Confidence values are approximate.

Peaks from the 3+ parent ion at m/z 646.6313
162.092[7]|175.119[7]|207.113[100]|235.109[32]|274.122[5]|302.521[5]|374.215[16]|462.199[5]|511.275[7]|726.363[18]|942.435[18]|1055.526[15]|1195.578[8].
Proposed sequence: SFTGSQAGM[+15.9949]ITDSQHGAAR
Estimated confidence: 0.90
Close rivals: none
Modified residues: oxidation on M9 | Elemental formula: C78H124N26O30S | Error: +1.2 ppm | Cleavages seen: 7 of 18 | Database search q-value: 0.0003 | Source protein: Aspartate kinase (NMQ05_13965, A0ACD4B3Z8) | Location: 94-112
Explained peaks: [(175.119, "y1"), (207.113, "a2"), (235.109, "b2"), (374.215, "y4"), (462.199, "b5-H2O"), (511.275, "y5"), (726.363, "y7"), (942.435, "y9"), (1055.526, "y10"), (1195.578, "y12-CH4SO")]

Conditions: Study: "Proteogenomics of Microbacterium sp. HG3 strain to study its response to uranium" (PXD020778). The analysed material came from Microbacterium sp. Recorded for this sample: strain: HG3. Digestion of the proteins employed trypsin. What were the spectra measured on? Q Exactive HF.